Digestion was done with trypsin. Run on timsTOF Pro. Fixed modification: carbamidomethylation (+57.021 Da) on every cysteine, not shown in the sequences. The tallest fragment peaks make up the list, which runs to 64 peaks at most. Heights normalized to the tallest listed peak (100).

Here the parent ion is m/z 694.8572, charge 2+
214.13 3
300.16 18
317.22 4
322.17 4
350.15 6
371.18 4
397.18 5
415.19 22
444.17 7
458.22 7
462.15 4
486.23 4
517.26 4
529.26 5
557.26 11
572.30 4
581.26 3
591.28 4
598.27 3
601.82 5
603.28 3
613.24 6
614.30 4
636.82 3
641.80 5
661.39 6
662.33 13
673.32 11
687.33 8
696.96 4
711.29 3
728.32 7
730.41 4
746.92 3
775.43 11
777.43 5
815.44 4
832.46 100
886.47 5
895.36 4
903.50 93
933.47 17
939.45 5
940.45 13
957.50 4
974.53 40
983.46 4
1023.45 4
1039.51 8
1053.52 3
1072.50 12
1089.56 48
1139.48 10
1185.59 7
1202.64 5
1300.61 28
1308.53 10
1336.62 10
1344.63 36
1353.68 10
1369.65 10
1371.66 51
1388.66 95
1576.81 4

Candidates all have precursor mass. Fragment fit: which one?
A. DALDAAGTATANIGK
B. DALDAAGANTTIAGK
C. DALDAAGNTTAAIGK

Which one? C, DALDAAGNTTAAIGK. Matches among the b and y ions: 13 for A, 11 for B and 15 for C.

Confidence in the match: firm, 99%
Fragment assignments:
* 300.16 = b3
* 317.22 = y3
* 397.18 = b4-H2O
* 415.19 = b4
* 458.22 = a5
* 486.23 = b5
* 529.26 = a6
* 557.26 = b6
* 601.82 = y13²⁺
* 661.39 = y7
* 711.29 = b8-NH3
* 728.32 = b8
* 775.43 = y8
* 815.44 = y9-NH3
* 832.46 = y9
* 886.47 = y10-NH3
* 903.50 = y10
* 957.50 = y11-NH3
* 974.53 = y11
* 983.46 = b11-H2O
* 1072.50 = b12
* 1089.56 = y12
* 1185.59 = b13
* 1202.64 = y13